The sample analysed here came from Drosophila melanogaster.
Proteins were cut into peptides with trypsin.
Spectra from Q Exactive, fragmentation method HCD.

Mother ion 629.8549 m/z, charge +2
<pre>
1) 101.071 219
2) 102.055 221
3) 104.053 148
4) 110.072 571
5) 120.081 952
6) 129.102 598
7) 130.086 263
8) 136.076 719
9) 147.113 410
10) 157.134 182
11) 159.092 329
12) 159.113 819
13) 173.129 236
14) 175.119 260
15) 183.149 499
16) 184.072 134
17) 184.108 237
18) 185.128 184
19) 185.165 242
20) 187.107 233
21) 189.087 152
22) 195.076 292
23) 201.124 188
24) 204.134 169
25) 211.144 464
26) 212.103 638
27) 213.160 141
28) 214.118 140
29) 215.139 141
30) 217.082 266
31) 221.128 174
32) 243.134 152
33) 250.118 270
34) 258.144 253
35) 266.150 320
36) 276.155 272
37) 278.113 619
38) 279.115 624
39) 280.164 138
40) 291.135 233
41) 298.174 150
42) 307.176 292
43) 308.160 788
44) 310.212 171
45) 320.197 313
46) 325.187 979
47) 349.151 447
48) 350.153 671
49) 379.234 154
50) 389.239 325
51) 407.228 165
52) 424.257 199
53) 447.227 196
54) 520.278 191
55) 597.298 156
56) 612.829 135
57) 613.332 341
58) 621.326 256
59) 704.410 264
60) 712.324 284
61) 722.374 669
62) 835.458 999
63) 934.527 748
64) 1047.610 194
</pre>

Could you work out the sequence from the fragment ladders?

Precursor m/z 629.8549, charge 2+, neutral mass 1257.695 Da.

We read the y series from the C-terminus, starting from water plus a proton (19.018):
y1 147.113: +128.095 = K
y2 276.155: +129.042 = E
y3 389.239: +113.084 = L/I
y4 520.278: +131.039 = M
y5 621.326: +101.048 = T
y6 722.374: +101.048 = T
y7 835.458: +113.084 = L/I
y8 934.527: +99.069 = V
y9 1047.610: +113.083 = L/I
Spacing between the final y ion and MH+: 211.09 = a gap that may be N + P (this step gives no order)

b ions in order from the N-terminus, measured from a proton (1.007):
b2 212.103: +211.096 = a gap that may be N + P (this step gives no order)
b3 325.187: +113.084 = L/I
b4 424.257: +99.070 = V

Partial sequence: [gap 211.096]LVLTTMLEK. L = Leu or Ile.

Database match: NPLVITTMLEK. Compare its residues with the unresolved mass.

NP weighs 211.096, for the gap of 211.096.
Total: 1257.700 Da calculated, 1257.695 Da from the precursor.

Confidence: 99%
Peak annotations:
ion	m/z
y1	147.11
y2	276.16
y3	389.24
y4	520.28
y5	621.33
y6	722.37
y7	835.46
y8	934.53
y9	1047.61
b2	212.10
b3	325.19
b4	424.26
y1-H2O	129.10
y1-NH3	130.09
y2-H2O	258.14
b2-NH3	195.08
b3-H2O	307.18
b3-NH3	308.16
b4-NH3	407.23
a2	184.11
PLV internal	310.21
ITTM internal	447.23
immonium E	102.06
immonium M	104.05